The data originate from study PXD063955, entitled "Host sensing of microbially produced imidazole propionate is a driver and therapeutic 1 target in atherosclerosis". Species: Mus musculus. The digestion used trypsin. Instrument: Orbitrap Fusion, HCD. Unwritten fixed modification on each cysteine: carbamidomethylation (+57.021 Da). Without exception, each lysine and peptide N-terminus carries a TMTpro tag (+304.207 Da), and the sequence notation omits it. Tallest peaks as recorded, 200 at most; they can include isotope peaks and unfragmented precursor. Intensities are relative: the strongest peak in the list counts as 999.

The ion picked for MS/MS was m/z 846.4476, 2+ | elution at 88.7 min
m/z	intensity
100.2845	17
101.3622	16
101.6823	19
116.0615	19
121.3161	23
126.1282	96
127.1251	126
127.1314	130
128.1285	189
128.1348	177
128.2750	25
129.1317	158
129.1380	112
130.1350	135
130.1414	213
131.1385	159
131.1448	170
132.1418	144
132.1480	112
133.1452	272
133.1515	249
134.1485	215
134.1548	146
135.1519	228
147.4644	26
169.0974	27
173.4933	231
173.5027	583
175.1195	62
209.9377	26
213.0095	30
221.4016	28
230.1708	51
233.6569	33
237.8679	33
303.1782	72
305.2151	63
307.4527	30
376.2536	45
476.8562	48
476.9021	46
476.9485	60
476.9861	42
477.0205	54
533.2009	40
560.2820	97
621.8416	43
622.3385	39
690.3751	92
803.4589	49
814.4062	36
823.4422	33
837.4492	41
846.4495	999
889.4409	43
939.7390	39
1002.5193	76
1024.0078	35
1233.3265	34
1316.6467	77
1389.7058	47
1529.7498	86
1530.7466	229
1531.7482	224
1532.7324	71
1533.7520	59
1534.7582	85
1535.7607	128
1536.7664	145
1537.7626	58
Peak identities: y_1 = 175.1195 | y_2 = 303.1782 | y_4 = 560.2820 | y_7 = 889.4409 | y_8 = 1002.5193 | y_11 = 1316.6467 | b_1 = 376.2536 | b_4 = 690.3751 | b_5 = 803.4589 | precursor-H2O 2+ = 837.4492 | precursor 2+ = 846.4495 | tag ion = 305.2151 | reporter ion = 126.1282 | reporter ion = 127.1251 | reporter ion = 127.1314 | reporter ion = 128.1285 | reporter ion = 128.1348 | reporter ion = 129.1317 | reporter ion = 129.1380 | reporter ion = 130.1350 | reporter ion = 130.1414 | reporter ion = 131.1385 | reporter ion = 131.1448 | reporter ion = 132.1418 | reporter ion = 132.1480 | reporter ion = 133.1452 | reporter ion = 133.1515 | reporter ion = 134.1485 | reporter ion = 134.1548 | reporter ion = 135.1519
Assignment: ANAELSLEQEQR
Confidence: near certain, 99%
Modified residues: only the fixed ones; Elemental formula: C64[13C]7H119N19[15N]2O26; Calculated mass: 1690.8811 Da; Precursor mass error: -0.2 ppm; Bonds covered: 6 of 11; Protein: Lysyl oxidase homolog 4 (Loxl4, Q924C6); Residues: 740-751; Residues the ladder does not order: N2-E4, S6-E8, Q9-E10